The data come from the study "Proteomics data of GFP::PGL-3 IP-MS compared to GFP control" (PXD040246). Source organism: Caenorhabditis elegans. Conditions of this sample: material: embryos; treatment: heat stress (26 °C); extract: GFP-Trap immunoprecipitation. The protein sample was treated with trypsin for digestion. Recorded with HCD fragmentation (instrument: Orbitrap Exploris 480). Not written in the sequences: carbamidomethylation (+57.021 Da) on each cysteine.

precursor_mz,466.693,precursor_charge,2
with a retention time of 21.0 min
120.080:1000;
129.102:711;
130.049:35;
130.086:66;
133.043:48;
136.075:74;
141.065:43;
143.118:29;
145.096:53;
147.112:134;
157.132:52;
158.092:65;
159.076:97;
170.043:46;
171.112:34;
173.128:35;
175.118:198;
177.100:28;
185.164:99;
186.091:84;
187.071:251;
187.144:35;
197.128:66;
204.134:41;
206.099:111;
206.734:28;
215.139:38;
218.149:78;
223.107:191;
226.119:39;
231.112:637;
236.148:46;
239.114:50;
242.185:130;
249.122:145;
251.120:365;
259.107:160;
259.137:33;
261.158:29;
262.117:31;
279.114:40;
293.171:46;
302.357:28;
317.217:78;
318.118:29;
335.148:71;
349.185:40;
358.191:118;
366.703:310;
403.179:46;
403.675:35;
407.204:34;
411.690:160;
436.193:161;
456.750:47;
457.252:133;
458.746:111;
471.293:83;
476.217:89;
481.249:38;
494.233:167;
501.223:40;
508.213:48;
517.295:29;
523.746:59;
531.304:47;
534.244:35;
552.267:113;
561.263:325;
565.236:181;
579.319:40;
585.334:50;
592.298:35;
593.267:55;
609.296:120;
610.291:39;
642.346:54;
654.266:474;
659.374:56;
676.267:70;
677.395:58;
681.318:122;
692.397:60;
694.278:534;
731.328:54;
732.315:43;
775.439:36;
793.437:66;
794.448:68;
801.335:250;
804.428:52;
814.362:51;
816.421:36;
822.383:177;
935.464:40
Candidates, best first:
* MFCSTMR	probable
PTMs: only the fixed ones | Elemental formula: C37H61N11O11S3 | Cleavages seen: 5 of 6 | Residues the ladder does not order: T5-M6
Annotation:
120.080 → imm F
133.043 → imm C(cam)
158.092 → y(1)-NH3+
175.118 → y(1)+
251.120 → a(2)+
279.114 → b(2)+
407.204 → y(3)+
494.233 → y(4)+
654.266 → y(5)+
801.335 → y(6)+